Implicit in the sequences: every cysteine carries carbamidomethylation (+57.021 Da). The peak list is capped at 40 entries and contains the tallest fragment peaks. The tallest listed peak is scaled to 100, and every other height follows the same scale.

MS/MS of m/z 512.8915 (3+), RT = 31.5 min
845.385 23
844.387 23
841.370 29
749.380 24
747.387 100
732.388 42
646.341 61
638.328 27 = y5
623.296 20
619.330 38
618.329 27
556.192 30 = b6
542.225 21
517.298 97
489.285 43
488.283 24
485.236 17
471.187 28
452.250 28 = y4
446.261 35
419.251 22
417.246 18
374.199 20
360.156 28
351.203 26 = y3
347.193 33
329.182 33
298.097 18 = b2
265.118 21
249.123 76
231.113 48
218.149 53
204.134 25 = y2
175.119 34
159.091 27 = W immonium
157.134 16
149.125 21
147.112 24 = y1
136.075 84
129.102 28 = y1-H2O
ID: CHGSGGSQQWTFGK
Probability correct: 90%
Theoretical neutral mass: 1535.6576 Da; Precursor error: -3.2 ppm; Intensity explained: 17%; Bonds covered: 7 of 13; Observed mass: 1535.653 Da; Order not shown by the fragments: C1-H2, G3-G6, S7-Q9
Likely interfering peptide: EFTEAVEAK/2 at m/z 512.25, with y2 218.15, y3 347.19, y4 446.26, y5 517.30, y6 646.34, y7 747.39

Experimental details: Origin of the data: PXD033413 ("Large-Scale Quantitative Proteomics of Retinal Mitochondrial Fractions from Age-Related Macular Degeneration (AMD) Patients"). The sample derives from Homo sapiens. Sample conditions: material: retinal pigment epithelium, organelle-enriched fraction; clinical group: early AMD (Minnesota Grading System stage 2). The digestion used trypsin. Spectra were acquired on Orbitrap Fusion Lumos.